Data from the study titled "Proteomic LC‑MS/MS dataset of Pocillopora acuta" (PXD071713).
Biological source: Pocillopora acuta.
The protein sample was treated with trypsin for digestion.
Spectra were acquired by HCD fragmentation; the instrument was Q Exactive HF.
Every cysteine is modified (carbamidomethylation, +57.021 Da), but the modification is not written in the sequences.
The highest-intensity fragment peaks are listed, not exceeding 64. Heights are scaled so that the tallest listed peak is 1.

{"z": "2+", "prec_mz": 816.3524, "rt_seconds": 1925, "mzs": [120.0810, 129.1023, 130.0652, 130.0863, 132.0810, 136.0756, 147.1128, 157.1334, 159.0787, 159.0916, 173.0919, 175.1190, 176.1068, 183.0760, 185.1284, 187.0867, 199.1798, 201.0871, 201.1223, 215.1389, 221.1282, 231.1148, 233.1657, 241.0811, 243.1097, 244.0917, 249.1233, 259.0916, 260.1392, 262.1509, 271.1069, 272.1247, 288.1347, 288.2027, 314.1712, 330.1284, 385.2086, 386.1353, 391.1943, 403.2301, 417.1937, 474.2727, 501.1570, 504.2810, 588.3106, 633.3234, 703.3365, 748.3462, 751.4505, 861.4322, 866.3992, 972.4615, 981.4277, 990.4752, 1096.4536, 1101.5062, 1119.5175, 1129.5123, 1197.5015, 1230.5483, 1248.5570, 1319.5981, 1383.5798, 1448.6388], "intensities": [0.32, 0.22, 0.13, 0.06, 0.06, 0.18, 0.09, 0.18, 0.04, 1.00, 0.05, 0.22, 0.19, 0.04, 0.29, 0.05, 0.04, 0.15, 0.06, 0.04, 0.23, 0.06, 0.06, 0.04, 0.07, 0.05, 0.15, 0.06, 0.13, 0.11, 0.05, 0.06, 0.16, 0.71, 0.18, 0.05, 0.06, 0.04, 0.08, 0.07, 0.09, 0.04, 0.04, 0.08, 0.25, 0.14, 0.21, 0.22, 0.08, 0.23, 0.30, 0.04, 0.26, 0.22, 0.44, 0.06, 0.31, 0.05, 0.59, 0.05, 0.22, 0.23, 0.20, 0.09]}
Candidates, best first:
- FTWTDDYDNADIR [99%]
Intensity explained: 54%; Bonds covered: 10 of 12; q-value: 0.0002
Assigned peaks: 175.12 [y1] | 288.20 [y2] | 403.23 [y3] | 588.31 [y5] | 703.34 [y6] | 866.40 [y7] | 981.43 [y8] | 1096.45 [y9] | 1197.50 [y10] | 1383.58 [y11] | 249.12 [b2] | 231.11 [b2-H2O] | 417.19 [b3-H2O] | 221.13 [a2] | 260.14 [int. TW-CO] | 288.13 [int. TW] | 120.08 [imm F] | 136.08 [imm Y] | 159.09 [imm W]